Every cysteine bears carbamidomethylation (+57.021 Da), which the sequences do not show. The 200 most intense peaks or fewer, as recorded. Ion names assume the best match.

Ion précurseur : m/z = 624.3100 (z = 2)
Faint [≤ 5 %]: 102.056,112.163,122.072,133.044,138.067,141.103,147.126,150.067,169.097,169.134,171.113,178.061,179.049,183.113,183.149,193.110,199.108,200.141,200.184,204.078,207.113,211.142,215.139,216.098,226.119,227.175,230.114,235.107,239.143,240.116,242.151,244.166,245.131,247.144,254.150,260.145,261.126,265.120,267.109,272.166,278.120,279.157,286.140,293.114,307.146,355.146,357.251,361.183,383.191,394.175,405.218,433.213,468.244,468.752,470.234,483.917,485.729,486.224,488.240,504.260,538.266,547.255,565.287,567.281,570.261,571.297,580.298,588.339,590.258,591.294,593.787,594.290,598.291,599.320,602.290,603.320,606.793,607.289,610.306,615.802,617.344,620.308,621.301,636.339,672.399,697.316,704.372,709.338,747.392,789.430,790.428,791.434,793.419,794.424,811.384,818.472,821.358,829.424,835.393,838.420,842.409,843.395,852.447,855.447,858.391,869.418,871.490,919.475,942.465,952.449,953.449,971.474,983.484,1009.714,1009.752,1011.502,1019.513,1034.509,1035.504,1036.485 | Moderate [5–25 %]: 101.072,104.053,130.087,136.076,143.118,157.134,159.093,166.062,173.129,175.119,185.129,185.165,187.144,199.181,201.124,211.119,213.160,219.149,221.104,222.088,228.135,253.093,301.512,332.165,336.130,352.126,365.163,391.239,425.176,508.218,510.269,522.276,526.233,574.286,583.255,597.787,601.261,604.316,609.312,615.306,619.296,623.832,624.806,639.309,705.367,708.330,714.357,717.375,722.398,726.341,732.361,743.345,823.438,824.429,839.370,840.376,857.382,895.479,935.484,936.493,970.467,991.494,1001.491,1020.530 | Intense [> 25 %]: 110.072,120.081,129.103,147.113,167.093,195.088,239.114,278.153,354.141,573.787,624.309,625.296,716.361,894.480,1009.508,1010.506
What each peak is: b2 at 239.114, y9 at 1009.508, imm(H) at 110.072, y10²⁺ at 573.787, precursor²⁺ at 624.309, y1 at 147.113, y2 at 278.153, y1-H2O at 129.103, y9+i at 1010.506, b3 at 354.141, y8 at 894.480, imm(M) at 104.053, y1-NH3 at 130.087, precursor²⁺+i at 624.806, y10²⁺+i at 574.286, int(LS-CO) at 173.129, b8 at 857.382, b9 at 970.467, y7 at 823.438, b8-H2O at 839.370, y5 at 609.312, a2 at 211.119, y4 at 522.276, y3 at 391.239, b7 at 726.341, b7-H2O at 708.330, int(HD) at 253.093, int(LS) at 201.124, y8+i at 895.479, y6 at 722.398, b4 at 425.176, b5-H2O at 508.218, precursor-H2O²⁺ at 615.306, b6 at 639.309, b2-H2O at 221.104, y6-NH3 at 705.367, y9-H2O at 991.494, b5 at 526.233, b3-H2O at 336.130, b8-H2O+i at 840.376, int(TL-CO) at 187.144, int(LSM) at 332.165, b2+i at 240.116, b8+i at 858.391, b9+i at 971.474, b9-H2O at 952.449, b7-H2O+i at 709.338, int(ML) at 245.131, b6-H2O at 621.301, b3+i at 355.146, y2-H2O at 260.145, y5-H2O at 591.294, y9+2i at 1011.502, b9-H2O+i at 953.449, int(TLSM) at 433.213, y2+i at 279.157, int(TL) at 215.139, int(LS-H2O) at 183.113, y2-NH3 at 261.126
First choice: THDATLSMLMK
Conf.: 99%
Mods: none | Error: +0.4 ppm | Share of listed intensity explained: 56% | Bonds covered: 10 of 10 | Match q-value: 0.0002 | Observed mass: 1246.605 Da | Order taken from the database: none

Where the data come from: Conditions of this sample: organism: Gallus gallus; fraction: high-pH fraction 7. For digestion, trypsin was used. Mass spectrometer Q Exactive, fragmentation HCD.